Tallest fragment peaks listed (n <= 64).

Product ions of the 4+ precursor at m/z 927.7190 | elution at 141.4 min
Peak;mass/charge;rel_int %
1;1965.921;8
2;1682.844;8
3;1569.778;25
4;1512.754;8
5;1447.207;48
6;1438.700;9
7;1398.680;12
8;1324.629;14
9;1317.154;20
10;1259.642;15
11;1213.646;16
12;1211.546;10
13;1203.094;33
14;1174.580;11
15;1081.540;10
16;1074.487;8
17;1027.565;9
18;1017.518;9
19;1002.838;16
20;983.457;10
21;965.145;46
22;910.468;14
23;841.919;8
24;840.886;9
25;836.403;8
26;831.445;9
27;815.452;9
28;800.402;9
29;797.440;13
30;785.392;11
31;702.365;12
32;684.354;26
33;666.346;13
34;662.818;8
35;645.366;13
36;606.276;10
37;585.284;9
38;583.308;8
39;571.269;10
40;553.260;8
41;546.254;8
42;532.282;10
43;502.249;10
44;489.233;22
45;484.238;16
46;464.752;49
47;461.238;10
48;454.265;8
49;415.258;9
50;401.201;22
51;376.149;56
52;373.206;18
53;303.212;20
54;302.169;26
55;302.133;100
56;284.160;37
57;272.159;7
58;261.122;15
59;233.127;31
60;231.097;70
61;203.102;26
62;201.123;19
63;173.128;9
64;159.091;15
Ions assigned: [(159.091, "imm(W)"), (173.128, "VT-CO internal"), (201.123, "VT internal"), (203.102, "a(2)"), (231.097, "b(2)"), (233.127, "PY-CO internal"), (261.122, "PY internal"), (272.159, "AVT internal"), (284.160, "TSL-H2O internal"), (302.133, "b(3)"), (302.169, "TSL internal"), (303.212, "y(2)"), (373.206, "a(4)"), (376.149, "PYD internal"), (401.201, "b(4)"), (415.258, "TSLL internal"), (464.752, "y(7)++"), (484.238, "b(5)-H2O"), (489.233, "LPYD internal"), (502.249, "b(5)"), (532.282, "y(4)"), (546.254, "PYDLG internal"), (571.269, "b(6)-H2O"), (645.366, "y(5)"), (684.354, "b(7)-H2O"), (702.365, "b(7)"), (785.392, "y(13)++"), (797.440, "b(8)-H2O"), (815.452, "b(8)"), (831.445, "y(6)"), (910.468, "y(15)++"), (965.145, "y(24)+++"), (1002.838, "y(25)+++"), (1027.565, "y(8)"), (1081.540, "y(18)++"), (1174.580, "y(19)++"), (1203.094, "y(20)++"), (1213.646, "y(9)"), (1259.642, "y(21)++"), (1317.154, "y(22)++"), (1398.680, "y(23)++"), (1438.700, "y(24)-NH3++"), (1447.207, "y(24)++"), (1512.754, "y(12)"), (1569.778, "y(13)")]
Best hit: TEAVTSLLPYDLGWENVHIGPSDWVPWLNDRK
Probability: 0.99
Calculated monoisotopic mass: 3706.8420 Da
Error: +1.3 ppm
Explained intensity: 85%
Protein's organism: Aquifex aeolicus
Order not shown by the fragments: T1-E2, S6-L7, E15-V17, H18-I19, P21-D23, N29-D30, R31-K32

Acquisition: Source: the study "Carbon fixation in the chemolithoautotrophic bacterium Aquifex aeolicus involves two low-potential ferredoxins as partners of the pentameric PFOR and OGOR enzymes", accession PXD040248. The analysed material came from Aquifex aeolicus. The sample: strain: VF5; material: cells; medium: SME mineral medium with H2/CO2 and thiosulfate; time: late exponential phase; extract: soluble fraction. The proteins had been digested by trypsin. Acquisition: HCD on Q Exactive.